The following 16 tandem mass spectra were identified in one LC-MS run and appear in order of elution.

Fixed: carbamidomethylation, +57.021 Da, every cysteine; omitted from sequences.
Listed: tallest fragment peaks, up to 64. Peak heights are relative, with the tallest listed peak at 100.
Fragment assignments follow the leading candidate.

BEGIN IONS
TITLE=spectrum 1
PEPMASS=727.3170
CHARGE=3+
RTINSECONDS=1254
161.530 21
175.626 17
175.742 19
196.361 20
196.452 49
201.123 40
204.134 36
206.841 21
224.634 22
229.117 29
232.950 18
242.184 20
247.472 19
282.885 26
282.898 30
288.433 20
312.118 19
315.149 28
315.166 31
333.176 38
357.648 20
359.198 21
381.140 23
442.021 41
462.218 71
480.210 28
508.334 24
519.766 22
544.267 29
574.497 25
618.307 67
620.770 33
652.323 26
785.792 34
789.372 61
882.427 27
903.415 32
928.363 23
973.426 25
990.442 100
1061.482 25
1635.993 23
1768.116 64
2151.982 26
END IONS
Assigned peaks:
* 201.123 = internal-VE-CO
* 204.134 = y2
* 229.117 = internal-VE
* 312.118 = b3-NH3
* 315.166 = y3-H2O
* 333.176 = y3
* 462.218 = y4
* 618.307 = y6
* 789.372 = y8
* 903.415 = y9
* 928.363 = b10-NH3
* 973.426 = y10-NH3
* 990.442 = y10
* 1061.482 = y11
Proposed peptides: {"QEASVNGSGDSSASNGNGVEEGK": "90%"}
PTMs: none
Bonds covered: 8 of 22
Protein match: Nuclear autoantigenic sperm protein (histone-binding) (nasp, A0A671Y6N3)
Residues whose order the peaks leave open: Q1-S12, G16-N17, G18-V19, G22-K23

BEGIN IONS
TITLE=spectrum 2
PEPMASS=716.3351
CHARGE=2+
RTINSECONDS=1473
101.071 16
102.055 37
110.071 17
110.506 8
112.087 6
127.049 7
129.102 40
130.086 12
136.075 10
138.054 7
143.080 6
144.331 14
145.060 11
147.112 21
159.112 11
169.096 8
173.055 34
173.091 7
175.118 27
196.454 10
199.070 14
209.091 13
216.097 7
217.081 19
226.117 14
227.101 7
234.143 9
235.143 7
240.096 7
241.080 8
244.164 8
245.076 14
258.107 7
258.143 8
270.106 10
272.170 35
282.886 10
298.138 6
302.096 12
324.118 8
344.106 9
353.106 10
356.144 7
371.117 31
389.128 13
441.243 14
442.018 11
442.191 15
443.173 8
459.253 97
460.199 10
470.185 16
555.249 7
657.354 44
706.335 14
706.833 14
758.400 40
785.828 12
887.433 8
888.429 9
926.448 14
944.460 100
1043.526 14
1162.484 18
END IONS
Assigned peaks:
* 102.055 = E immonium
* 129.102 = y1-H2O
* 130.086 = y1-NH3
* 145.060 = a2
* 147.112 = y1
* 173.055 = b2
* 199.070 = internal-ES-H2O
* 216.097 = internal-GAS
* 217.081 = internal-ES
* 226.117 = internal-PGA
* 234.143 = y2
* 245.076 = internal-DE
* 302.096 = b3
* 371.117 = b4-H2O
* 389.128 = b4
* 441.243 = y5-H2O
* 459.253 = y5
* 470.185 = b5-H2O
* 657.354 = y7
* 758.400 = y8
* 887.433 = y9
* 888.429 = y9 isotope
* 926.448 = y10-H2O
* 944.460 = y10
* 1043.526 = y11
Proposed peptides: {"GDESVGETPTPGASK": "99%"}
PTMs: none
Bonds covered: 10 of 14
Protein match: Splicing factor 3B subunit 1 (SF3B1, A0A671YK81)
Residues whose order the peaks leave open: G1-D2, P9-T10, P11-A13

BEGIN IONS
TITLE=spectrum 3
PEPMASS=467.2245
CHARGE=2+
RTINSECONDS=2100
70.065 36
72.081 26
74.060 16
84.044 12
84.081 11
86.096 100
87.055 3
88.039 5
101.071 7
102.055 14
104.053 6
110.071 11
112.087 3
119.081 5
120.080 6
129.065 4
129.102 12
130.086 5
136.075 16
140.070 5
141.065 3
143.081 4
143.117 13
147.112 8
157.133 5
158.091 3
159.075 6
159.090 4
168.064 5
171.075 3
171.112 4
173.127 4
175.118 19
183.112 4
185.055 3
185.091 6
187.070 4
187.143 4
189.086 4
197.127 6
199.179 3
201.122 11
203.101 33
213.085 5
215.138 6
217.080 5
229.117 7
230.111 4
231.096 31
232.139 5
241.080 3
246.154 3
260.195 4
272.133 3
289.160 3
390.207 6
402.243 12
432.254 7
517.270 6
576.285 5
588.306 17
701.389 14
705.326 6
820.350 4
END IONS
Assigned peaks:
* 74.060 = T immonium
* 84.044 = E-H2O immonium
* 86.096 = L/I immonium
* 87.055 = N immonium
* 88.039 = D immonium
* 102.055 = E immonium
* 112.087 = R-NH3 immonium
* 158.091 = y1-NH3
* 159.090 = W immonium
* 175.118 = y1
* 201.122 = a2
* 229.117 = b2
* 272.133 = y2-NH3
* 289.160 = y2
* 390.207 = y3
* 576.285 = y4
* 705.326 = y5
* 820.350 = y6
Proposed peptides: {"LDEWTNR": "99%"}
PTMs: none
Bonds covered: 6 of 6
Protein match: Leukocyte elastase inhibitor (SERPINB1, A0A671VW89)
Residues whose order the peaks leave open: none
Probably mixed in: TEIADLNR, 2+, precursor 466.25. Ions: b2 231.096, y3 402.243, y4 517.270, y5 588.306, y6 701.389

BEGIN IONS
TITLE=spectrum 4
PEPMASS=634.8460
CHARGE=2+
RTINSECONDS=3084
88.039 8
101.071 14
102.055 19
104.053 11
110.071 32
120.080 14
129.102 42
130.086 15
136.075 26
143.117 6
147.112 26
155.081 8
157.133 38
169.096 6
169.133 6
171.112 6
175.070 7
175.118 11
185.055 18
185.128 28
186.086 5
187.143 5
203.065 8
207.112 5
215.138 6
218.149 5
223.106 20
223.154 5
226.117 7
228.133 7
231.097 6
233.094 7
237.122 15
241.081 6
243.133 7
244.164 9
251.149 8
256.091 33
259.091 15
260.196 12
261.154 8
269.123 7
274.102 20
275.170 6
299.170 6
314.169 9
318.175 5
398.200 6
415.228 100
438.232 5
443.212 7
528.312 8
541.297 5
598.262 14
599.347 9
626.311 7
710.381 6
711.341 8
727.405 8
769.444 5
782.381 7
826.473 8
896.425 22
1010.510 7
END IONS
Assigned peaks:
* 101.071 = Q immonium
* 102.055 = E immonium
* 129.102 = y1-H2O
* 130.086 = y1-NH3
* 147.112 = y1
* 157.133 = a2
* 185.128 = b2
* 261.154 = y2
* 269.123 = internal-PGN
* 299.170 = internal-VQA
* 314.169 = b3
* 318.175 = y3
* 398.200 = y4-NH3
* 415.228 = y4
* 443.212 = b4
* 528.312 = y5
* 599.347 = y6
* 710.381 = y7-NH3
* 727.405 = y7
* 826.473 = y8
Proposed peptides: {"ALEEVQAIPGNK": "99%"}
PTMs: none
Bonds covered: 10 of 11
Protein match: Arf-GAP with coiled-coil, ANK repeat and PH domain-containing protein (ACAP1, A0A671W8P3)
Residues whose order the peaks leave open: A1-L2

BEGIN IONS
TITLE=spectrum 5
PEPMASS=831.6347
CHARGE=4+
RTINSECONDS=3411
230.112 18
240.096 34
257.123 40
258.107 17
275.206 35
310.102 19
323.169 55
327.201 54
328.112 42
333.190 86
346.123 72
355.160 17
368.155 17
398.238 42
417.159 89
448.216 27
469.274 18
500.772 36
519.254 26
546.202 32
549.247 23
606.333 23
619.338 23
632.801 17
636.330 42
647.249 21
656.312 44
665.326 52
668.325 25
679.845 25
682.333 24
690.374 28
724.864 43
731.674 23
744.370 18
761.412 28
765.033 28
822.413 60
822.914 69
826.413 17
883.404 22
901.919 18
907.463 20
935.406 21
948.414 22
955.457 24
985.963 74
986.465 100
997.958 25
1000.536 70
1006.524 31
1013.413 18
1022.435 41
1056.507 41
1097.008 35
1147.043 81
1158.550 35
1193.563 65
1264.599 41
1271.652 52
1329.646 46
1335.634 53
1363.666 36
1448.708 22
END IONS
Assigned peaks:
* 230.112 = internal-AAS
* 258.107 = internal-AAD
* 275.206 = y2
* 323.169 = internal-QPP
* 328.112 = b3-H2O
* 346.123 = b3
* 355.160 = internal-PAAD
* 417.159 = b4
* 500.772 = y11 2+
* 546.202 = b5
* 619.338 = y6
* 636.330 = y14 2+
* 647.249 = b6
* 679.845 = y15 2+
* 690.374 = y7
* 744.370 = y16 2+
* 761.412 = y8
* 765.033 = y24 3+
* 901.919 = y19 2+
* 985.963 = y21 2+
* 986.465 = y21 2+ isotope
* 1000.536 = y11
* 1013.413 = b9-H2O
* 1147.043 = y24 2+
* 1271.652 = y14
Proposed peptides: {"(+42.01)-SSEAETQQQPPQPAADEESPSSPAAAASAADKK": "90%"}
PTMs: acetylation on the N-terminus
Bonds covered: 15 of 32
Protein match: Y box binding protein 1 (YBX1, A0A671TKV3)
Residues whose order the peaks leave open: S1-E3, P10-Q12, P13-A14, A15-E17, P20-S22, P23-A25, S28-D31
Probably mixed in: NVIAAHTEAVHADWK, 2+, precursor 831.43. Ions: b3 327.201, y2 333.190, b4 398.238, y3 448.216, b5 469.274, y4 519.254, b6 606.333, y5 656.312, y7 826.413, b9 907.463, y8 955.457, b10 1006.524, y9 1056.507, y10 1193.563, y11 1264.599, b13 1329.646, y12 1335.634

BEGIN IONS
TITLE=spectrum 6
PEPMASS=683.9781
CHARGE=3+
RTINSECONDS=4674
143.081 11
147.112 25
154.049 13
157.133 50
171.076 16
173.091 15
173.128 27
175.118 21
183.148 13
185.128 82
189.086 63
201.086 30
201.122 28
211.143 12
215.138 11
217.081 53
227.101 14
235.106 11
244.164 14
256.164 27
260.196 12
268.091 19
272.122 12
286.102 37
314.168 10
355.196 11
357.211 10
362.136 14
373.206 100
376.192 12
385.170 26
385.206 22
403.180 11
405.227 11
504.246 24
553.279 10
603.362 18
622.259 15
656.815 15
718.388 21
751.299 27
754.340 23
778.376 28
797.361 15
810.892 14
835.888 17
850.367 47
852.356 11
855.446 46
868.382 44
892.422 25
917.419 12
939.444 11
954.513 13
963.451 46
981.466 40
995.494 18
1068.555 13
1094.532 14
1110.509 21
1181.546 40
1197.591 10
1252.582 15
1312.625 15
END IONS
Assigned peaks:
* 175.118 = y1
* 189.086 = a2
* 217.081 = b2
* 314.168 = internal-DVV
* 362.136 = b3-H2O
* 405.227 = y3
* 603.362 = y5
* 656.815 = y11 2+
* 718.388 = y6
* 778.376 = y14 2+
* 835.888 = y15 2+
* 855.446 = y7
* 917.419 = y16 2+
* 954.513 = y8
* 1068.555 = y9
* 1197.591 = y10
* 1312.625 = y11
Proposed peptides: {"SEYDGSVDENVHDVVVMR": "99%"}
PTMs: none
Bonds covered: 12 of 17
Protein match: Uncharacterized LOC115591284 (LOC115591284, A0A671UTC1)
Residues whose order the peaks leave open: S1-E2, G5-V7, V16-M17

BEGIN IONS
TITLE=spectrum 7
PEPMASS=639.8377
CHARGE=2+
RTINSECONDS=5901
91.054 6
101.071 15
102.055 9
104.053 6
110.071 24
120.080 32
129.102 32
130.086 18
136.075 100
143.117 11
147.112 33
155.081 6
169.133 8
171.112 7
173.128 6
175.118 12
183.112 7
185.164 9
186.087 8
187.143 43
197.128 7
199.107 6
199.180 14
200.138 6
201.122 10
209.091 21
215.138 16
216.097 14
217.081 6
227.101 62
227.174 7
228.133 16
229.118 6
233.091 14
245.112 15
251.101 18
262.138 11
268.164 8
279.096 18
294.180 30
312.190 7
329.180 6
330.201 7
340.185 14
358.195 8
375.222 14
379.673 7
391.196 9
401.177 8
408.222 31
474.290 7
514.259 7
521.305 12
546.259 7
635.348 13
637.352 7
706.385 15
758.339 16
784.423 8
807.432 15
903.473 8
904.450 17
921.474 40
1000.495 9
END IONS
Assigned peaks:
* 120.080 = F immonium
* 129.102 = y1-H2O
* 130.086 = y1-NH3
* 147.112 = y1
* 227.101 = b2-H2O
* 245.112 = b2
* 294.180 = y2
* 329.180 = internal-TIN
* 330.201 = a3
* 340.185 = b3-H2O
* 358.195 = b3
* 391.196 = y3-NH3
* 401.177 = internal-NTAN
* 408.222 = y3
* 521.305 = y4
* 635.348 = y5
* 706.385 = y6
* 807.432 = y7
* 904.450 = y8-NH3
* 921.474 = y8
Proposed peptides: {"(+42.01)-TTINTANINFK": "99%"}
PTMs: acetylation on the N-terminus
Bonds covered: 9 of 10
Protein match: Catenin alpha-1 (ctnna1, A0A671TZE5)
Residues whose order the peaks leave open: T1-T2

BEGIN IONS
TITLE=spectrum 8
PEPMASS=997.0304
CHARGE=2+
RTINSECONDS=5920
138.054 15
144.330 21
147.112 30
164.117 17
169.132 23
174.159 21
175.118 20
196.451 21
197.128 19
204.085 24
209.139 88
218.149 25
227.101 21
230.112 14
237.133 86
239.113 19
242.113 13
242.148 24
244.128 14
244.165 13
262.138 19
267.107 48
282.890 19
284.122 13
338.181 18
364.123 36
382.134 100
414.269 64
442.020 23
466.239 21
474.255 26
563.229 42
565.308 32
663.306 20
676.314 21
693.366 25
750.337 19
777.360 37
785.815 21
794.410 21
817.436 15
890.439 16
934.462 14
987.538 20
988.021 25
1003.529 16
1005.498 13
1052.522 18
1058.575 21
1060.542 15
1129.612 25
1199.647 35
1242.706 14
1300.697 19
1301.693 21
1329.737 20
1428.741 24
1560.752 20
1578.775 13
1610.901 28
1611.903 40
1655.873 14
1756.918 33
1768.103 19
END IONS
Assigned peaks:
* 147.112 = y1
* 209.139 = a2
* 237.133 = b2
* 244.128 = y2-H2O
* 262.138 = y2
* 338.181 = b3
* 466.239 = b4
* 563.229 = y5
* 565.308 = b5
* 676.314 = y6
* 693.366 = b6
* 777.360 = y7
* 794.410 = b7
* 890.439 = y8
* 988.021 = precursor-H2O 2+
* 1003.529 = y9
* 1199.647 = y11
* 1300.697 = y12
* 1301.693 = y12 isotope
* 1428.741 = y13
* 1655.873 = y15
* 1756.918 = y16
Proposed peptides: {"HVTQVQTPVLLTLGEDDK": "99%"}
PTMs: none
Bonds covered: 13 of 17
Protein match: Acylamino-acid-releasing enzyme (apeh, A0A671UZN5)
Residues whose order the peaks leave open: H1-V2, P8-V9, G14-D16

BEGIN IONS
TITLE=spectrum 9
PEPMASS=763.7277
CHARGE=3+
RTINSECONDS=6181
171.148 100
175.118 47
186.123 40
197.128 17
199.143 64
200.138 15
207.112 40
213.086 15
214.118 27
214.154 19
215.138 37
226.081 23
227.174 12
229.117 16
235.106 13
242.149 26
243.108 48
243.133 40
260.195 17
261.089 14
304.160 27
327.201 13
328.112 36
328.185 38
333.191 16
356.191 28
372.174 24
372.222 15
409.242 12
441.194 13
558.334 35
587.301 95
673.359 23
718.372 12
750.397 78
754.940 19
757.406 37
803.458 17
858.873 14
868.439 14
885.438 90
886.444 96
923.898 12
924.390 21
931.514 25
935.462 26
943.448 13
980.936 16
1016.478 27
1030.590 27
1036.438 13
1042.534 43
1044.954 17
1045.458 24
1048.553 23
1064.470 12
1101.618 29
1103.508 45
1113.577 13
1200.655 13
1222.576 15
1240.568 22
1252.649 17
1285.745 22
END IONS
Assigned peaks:
* 226.081 = b2-NH3
* 243.108 = b2
* 260.195 = y2
* 328.112 = internal-PDD
* 356.191 = b3
* 441.194 = internal-IPDD
* 587.301 = y5
* 757.406 = y7
* 868.439 = y8-H2O
* 886.444 = y8
* 935.462 = b9
* 1048.553 = b10
* 1113.577 = y10
Proposed peptides: {"NQLIAHNGSIQNIEGIPDDLK": "90%"}
PTMs: none
Bonds covered: 9 of 20
Protein match: Ribonucleoside-diphosphate reductase (RRM1, A0A671VWQ9)
Residues whose order the peaks leave open: N1-Q2, I4-S9, N12-I13, G15-I16, P17-D19, L20-K21
Probably mixed in: VVELMEMSQHSMPDDALQAR, 3+, precursor 763.02. Ions: y1 175.118, b2 199.143, b3 328.185, y5 558.334, y6 673.359, y8 885.438, y9 1016.478, y10 1103.508, y11 1240.568

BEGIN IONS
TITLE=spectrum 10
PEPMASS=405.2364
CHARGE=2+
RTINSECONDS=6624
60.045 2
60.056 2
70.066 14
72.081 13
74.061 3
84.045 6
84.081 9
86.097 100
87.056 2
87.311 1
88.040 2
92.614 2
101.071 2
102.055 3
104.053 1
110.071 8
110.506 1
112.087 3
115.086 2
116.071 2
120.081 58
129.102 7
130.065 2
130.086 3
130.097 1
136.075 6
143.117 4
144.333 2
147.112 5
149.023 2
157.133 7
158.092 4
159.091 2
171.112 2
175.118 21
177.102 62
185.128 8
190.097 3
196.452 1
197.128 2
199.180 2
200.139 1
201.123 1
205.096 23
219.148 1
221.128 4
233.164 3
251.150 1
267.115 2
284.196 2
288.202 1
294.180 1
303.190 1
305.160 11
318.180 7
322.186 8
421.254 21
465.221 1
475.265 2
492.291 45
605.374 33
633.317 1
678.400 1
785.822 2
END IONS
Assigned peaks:
* 72.081 = V immonium
* 86.097 = L/I immonium
* 112.087 = R-NH3 immonium
* 120.081 = F immonium
* 143.117 = internal-AV-CO
* 157.133 = internal-LA-CO
* 158.092 = y1-NH3
* 171.112 = internal-AV
* 175.118 = y1
* 177.102 = a2
* 185.128 = internal-LA
* 205.096 = b2
* 284.196 = internal-LAV
* 303.190 = y5 2+
* 305.160 = y2-NH3
* 318.180 = b3
* 322.186 = y2
* 421.254 = y3
* 475.265 = y4-NH3
* 492.291 = y4
* 605.374 = y5
Proposed peptides: {"GFLAVFR": "99%"}
PTMs: none
Bonds covered: 5 of 6
Protein match: NIF3-like protein 1 (nif3l1, A0A671YGQ0)
Residues whose order the peaks leave open: G1-F2

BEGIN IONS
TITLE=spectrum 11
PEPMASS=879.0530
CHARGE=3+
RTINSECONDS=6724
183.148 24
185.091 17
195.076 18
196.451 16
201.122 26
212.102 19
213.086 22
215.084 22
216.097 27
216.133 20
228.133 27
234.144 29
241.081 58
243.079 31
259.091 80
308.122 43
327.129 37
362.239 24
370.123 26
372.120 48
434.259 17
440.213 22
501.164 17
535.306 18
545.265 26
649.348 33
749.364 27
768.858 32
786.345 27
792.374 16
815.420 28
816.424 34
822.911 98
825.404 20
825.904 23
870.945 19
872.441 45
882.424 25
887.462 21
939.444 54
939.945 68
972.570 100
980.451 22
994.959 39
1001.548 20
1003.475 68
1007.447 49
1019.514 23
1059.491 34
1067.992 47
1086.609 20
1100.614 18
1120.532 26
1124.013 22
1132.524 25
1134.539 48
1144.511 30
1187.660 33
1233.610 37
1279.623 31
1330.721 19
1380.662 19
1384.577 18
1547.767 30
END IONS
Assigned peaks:
* 215.084 = a2
* 243.079 = b2
* 362.239 = y3
* 372.120 = b3
* 501.164 = b4
* 749.364 = y6
* 768.858 = y12 2+
* 825.404 = y13 2+
* 825.904 = y13 2+ isotope
* 882.424 = y14 2+
* 939.444 = y15 2+
* 939.945 = y15 2+ isotope
* 994.959 = y16-NH3 2+
* 1003.475 = y16 2+
* 1007.447 = y8
* 1059.491 = y17-NH3 2+
* 1067.992 = y17 2+
* 1120.532 = y9
* 1124.013 = y18-NH3 2+
* 1132.524 = y18 2+
* 1384.577 = b11
Proposed peptides: {"(-17.03)-QMEEEQNNLREMLEEEEESKK": "98%"}
PTMs: cyclisation to pyroglutamate on the N-terminus
Bonds covered: 13 of 20
Protein match: Myosin-9 (MYH9, A0A671YDP7)
Residues whose order the peaks leave open: Q1-M2, R10-E11, S19-K21
Probably mixed in: LPGGDMTNPLLNTSLSK, 2+, precursor 879.46. Ions: y2 234.144, y4 434.259, b5 440.213, y5 535.306, y6 649.348, b8 786.345, y9 972.570, y10 1086.609, y11 1187.660, y15 1547.767

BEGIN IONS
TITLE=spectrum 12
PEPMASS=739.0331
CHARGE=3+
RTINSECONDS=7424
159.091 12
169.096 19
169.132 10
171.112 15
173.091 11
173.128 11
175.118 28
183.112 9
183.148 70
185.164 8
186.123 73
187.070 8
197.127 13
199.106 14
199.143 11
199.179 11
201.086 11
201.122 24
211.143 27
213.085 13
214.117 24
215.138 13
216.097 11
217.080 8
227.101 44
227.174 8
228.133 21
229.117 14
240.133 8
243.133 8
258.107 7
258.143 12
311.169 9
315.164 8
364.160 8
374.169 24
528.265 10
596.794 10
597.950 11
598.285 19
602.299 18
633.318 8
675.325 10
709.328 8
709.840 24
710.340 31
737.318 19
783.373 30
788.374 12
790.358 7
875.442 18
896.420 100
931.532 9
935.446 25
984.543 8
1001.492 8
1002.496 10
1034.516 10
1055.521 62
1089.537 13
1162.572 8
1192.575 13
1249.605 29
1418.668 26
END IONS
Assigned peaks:
* 175.118 = y1
* 186.123 = a2
* 214.117 = b2
* 311.169 = b3
* 364.160 = internal-PEH
* 374.169 = internal-PEF
* 528.265 = y8 2+
* 596.794 = y9 2+
* 633.318 = b6-NH3
* 709.840 = y11 2+
* 710.340 = y11 2+ isotope
* 737.318 = internal-PEFPEH
* 783.373 = y12 2+
* 896.420 = y14 2+
* 1001.492 = y16 2+
* 1055.521 = y8
* 1192.575 = y9
* 1418.668 = y11
Proposed peptides: {"NVPIPEFPEHPFQEEHLR": "90%"}
PTMs: none
Bonds covered: 8 of 17
Protein match: Insulin-degrading enzyme (IDE, A0A671UB15)
Residues whose order the peaks leave open: N1-V2, P5-E6, P8-E9, P11-L17

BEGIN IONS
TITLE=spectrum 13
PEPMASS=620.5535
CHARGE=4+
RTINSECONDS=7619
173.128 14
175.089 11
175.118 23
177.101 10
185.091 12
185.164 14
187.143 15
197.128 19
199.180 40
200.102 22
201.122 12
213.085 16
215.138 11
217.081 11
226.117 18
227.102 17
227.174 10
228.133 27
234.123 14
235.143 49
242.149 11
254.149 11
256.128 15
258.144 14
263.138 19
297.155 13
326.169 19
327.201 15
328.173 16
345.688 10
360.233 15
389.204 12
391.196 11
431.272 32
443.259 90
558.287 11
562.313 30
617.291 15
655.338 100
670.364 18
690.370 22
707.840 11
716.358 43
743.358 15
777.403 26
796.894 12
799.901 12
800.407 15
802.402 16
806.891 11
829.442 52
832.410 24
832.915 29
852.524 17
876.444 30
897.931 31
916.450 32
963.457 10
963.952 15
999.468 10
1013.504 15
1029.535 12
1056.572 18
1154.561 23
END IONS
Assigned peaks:
* 200.102 = internal-GAA
* 228.133 = a3
* 254.149 = internal-GPV
* 256.128 = b3
* 345.688 = y7 2+
* 360.233 = y3
* 389.204 = y8 2+
* 431.272 = y4
* 562.313 = y5
* 690.370 = y7
* 777.403 = y8
* 796.894 = y15 2+
* 832.410 = y16 2+
* 832.915 = y16 2+ isotope
* 897.931 = y17 2+
* 963.457 = y18 2+
* 963.952 = y18 2+ isotope
* 1154.561 = y11
Proposed peptides: {"TGPVGAAMMASTHIYDVSGAMAGRK": "90%"}
PTMs: none
Bonds covered: 11 of 24
Protein match: Splicing factor 3b, subunit 2 (SF3B2, A0A671VAC5)
Residues whose order the peaks leave open: T1-P3, V4-A7, S11-I14, Y15-V17, G19-A20, G23-K25
Probably mixed in: DKFPEVIINFPDPAQK, 3+, precursor 619.99. Ions: b3 391.196, y4 443.259, y5 558.287, b5 617.291, y6 655.338, b6 716.358, y7 802.402, b7 829.442, y8 916.450, y9 1029.535, b9 1056.572

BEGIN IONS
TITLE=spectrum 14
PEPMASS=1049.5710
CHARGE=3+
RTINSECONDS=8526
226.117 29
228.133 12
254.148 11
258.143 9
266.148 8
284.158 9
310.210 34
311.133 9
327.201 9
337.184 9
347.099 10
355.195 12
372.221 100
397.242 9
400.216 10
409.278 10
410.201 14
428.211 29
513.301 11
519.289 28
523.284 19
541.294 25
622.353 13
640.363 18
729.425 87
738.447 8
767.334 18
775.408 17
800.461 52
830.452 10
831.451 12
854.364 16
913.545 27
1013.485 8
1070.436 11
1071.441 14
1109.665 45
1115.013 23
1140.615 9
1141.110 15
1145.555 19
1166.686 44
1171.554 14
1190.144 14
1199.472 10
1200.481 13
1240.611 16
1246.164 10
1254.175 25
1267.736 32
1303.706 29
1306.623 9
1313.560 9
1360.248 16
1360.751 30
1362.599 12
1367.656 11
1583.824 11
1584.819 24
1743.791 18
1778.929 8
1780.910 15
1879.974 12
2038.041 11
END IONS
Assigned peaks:
* 226.117 = internal-PQ
* 228.133 = internal-VQ
* 254.148 = internal-GPV
* 258.143 = y2-NH3
* 266.148 = internal-SPV-H2O
* 284.158 = internal-SPV
* 310.210 = internal-PVL
* 311.133 = b4-H2O
* 327.201 = internal-VQV
* 355.195 = y3-NH3
* 372.221 = y3
* 397.242 = internal-SPVL
* 400.216 = a5
* 409.278 = internal-PVLV
* 410.201 = b5-H2O
* 428.211 = b5
* 513.301 = a6
* 519.289 = y4
* 523.284 = b6-H2O
* 541.294 = b6
* 622.353 = b7-H2O
* 640.363 = b7
* 729.425 = y6
* 800.461 = y7
* 913.545 = y8
* 1109.665 = y10
* 1140.615 = y20 2+
* 1141.110 = y20 2+ isotope
* 1166.686 = y11
* 1190.144 = y21 2+
* 1254.175 = y22 2+
* 1267.736 = y12
* 1303.706 = y23 2+
* 1360.248 = y24 2+
* 1360.751 = y24 2+ isotope
* 1780.910 = b16
* 1879.974 = b17
* 2038.041 = b19
Proposed peptides: {"SGSPVLVQVQLEREEEVTGPVIAPLFPQK": "99%"}
PTMs: none
Bonds covered: 14 of 28
Protein match: U5 small nuclear ribonucleoprotein 200 kDa helicase (SNRNP200, A0A671XRR3)
Residues whose order the peaks leave open: S1-V5, Q10-E16, P20-V21, P24-L25, P27-K29

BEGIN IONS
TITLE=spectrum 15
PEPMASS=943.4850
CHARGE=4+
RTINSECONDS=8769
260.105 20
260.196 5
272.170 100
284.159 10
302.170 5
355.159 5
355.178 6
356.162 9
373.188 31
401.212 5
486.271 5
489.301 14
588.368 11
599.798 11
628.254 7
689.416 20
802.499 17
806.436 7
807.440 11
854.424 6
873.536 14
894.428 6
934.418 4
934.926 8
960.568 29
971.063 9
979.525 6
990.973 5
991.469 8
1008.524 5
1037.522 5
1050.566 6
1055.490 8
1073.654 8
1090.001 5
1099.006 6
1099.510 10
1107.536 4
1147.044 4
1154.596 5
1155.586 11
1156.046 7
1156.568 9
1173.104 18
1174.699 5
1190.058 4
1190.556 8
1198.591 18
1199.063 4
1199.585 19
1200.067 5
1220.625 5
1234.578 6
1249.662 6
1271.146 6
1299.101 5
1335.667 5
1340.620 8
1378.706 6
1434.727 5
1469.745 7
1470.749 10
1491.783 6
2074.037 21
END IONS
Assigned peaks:
* 260.196 = y2
* 284.159 = internal-SVP
* 302.170 = internal-TLS
* 489.301 = y4
* 588.368 = y5
* 599.798 = b11 2+
* 689.416 = y6
* 802.499 = y7
* 873.536 = y8
* 934.418 = b17 2+
* 934.926 = b17 2+ isotope
* 960.568 = y9
* 990.973 = b18 2+
* 991.469 = b18 2+ isotope
* 1055.490 = b19 2+
* 1073.654 = y10
* 1090.001 = b20-H2O 2+
* 1099.006 = b20 2+
* 1099.510 = b20 2+ isotope
* 1147.044 = b21-NH3 2+
* 1174.699 = y11
* 1190.058 = b22-H2O 2+
* 1190.556 = b22-NH3 2+
* 1198.591 = b11
* 1199.063 = b22 2+
* 1199.585 = b11 isotope
* 1234.578 = b23 2+
* 1299.101 = b24 2+
* 1340.620 = b25-H2O 2+
Proposed peptides: {"KKEPVGEDESVPEEAENLESLSAETLSALTVTQIK": "99%"}
PTMs: none
Bonds covered: 16 of 34
Protein match: Serine--tRNA ligase, cytoplasmic (SARS1, A0A671UBC4)
Residues whose order the peaks leave open: K1-V11, P12-N17, L21-S22, T32-Q33, I34-K35
Probably mixed in: QMLLPEQSADLLLEAQAATGHIIDPR, 3+, precursor 944.16. Ions: b2 260.105, y2 272.170, b3 373.188, b4 486.271, y7 807.440, y9 979.525, y10 1050.566, y12 1249.662, y13 1378.706, y14 1491.783

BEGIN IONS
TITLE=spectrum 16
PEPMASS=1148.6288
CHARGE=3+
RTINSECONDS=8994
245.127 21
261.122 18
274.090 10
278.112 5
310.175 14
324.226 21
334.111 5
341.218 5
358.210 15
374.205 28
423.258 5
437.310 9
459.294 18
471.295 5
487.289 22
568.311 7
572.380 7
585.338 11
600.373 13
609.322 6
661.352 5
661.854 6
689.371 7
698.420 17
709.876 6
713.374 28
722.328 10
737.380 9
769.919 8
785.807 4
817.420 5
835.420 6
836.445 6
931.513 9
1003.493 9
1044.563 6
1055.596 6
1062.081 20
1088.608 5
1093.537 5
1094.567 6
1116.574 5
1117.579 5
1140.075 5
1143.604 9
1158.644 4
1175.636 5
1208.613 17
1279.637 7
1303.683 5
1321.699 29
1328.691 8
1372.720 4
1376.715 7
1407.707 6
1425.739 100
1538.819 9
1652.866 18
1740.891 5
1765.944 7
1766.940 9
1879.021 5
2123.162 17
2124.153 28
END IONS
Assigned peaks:
* 245.127 = internal-PF
* 261.122 = b2
* 278.112 = internal-YN
* 310.175 = y2
* 324.226 = internal-PLI
* 341.218 = internal-LLN
* 358.210 = internal-IPF
* 374.205 = b3
* 423.258 = y3
* 437.310 = internal-PLII
* 459.294 = a4
* 471.295 = internal-IPFL
* 487.289 = b4
* 572.380 = a5
* 585.338 = internal-PFLLN
* 600.373 = b5
* 609.322 = y5
* 698.420 = internal-PFLLNL
* 713.374 = y13 2+
* 737.380 = y6
* 769.919 = y14 2+
* 836.445 = y7
* 931.513 = b8
* 1062.081 = y19 2+
* 1094.567 = b9
* 1143.604 = y10
* 1175.636 = y21 2+
* 1208.613 = b10
* 1303.683 = b11-H2O
* 1321.699 = b11
* 1328.691 = y12
* 1425.739 = y13
* 1538.819 = y14
* 1652.866 = y15
* 1765.944 = y16
* 1766.940 = y16 isotope
* 1879.021 = y17
* 2123.162 = y19
* 2124.153 = y19 isotope
Proposed peptides: {"YPLIITTEYNIPFLLNLPGQGHLVQGEIYK": "95%"}
PTMs: none
Bonds covered: 20 of 29
Protein match: Gamma-glutamylaminecyclotransferase (GGACT, A0A671XSA7)
Residues whose order the peaks leave open: Y1-P2, T6-E8, P12-F13, G19-Q20, G21-L23, G26-E27, Y29-K30

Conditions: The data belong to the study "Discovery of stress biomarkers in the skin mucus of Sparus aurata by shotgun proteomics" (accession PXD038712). Origin (species): Sparus aurata. Conditions of this sample: material: skin mucus; treatment: hypoxia. The proteins underwent trypsin digestion. The mass spectrometer used for acquisition was Q Exactive.